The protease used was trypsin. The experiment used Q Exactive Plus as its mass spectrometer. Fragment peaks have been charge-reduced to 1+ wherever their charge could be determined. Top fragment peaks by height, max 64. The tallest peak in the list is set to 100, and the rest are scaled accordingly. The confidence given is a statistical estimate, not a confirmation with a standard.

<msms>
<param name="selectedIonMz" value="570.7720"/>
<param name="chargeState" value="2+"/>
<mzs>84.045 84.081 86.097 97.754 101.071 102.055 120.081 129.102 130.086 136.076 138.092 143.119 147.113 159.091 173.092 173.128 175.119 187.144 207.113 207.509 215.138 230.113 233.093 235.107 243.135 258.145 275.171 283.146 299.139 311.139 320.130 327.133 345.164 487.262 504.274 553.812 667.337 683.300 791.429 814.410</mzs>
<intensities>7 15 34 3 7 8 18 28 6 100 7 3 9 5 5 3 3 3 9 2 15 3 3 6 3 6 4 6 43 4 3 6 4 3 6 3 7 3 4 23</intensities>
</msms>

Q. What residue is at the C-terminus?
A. Lysine, i.e. K.

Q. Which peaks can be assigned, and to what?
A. 84.045 -> immonium Q-NH3 | 84.081 -> immonium K-NH3 | 101.071 -> immonium Q | 120.081 -> immonium F | 129.102 -> y1-H2O | 130.086 -> y1-NH3 | 136.076 -> immonium Y | 147.113 -> y1 | 230.113 -> int TQ | 258.145 -> y2-NH3 | 275.171 -> y2 | 283.146 -> int YF-CO | 299.139 -> a2 | 311.139 -> int YF | 327.133 -> b2 | 504.274 -> y4 | 667.337 -> y5 | 814.410 -> y6

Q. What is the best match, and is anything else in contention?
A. YYFYTQQK (0.99)

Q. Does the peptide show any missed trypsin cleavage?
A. The peptide contains none.

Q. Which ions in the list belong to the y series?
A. y1, y2, y4, y5 and y6.

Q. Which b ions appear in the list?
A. b2.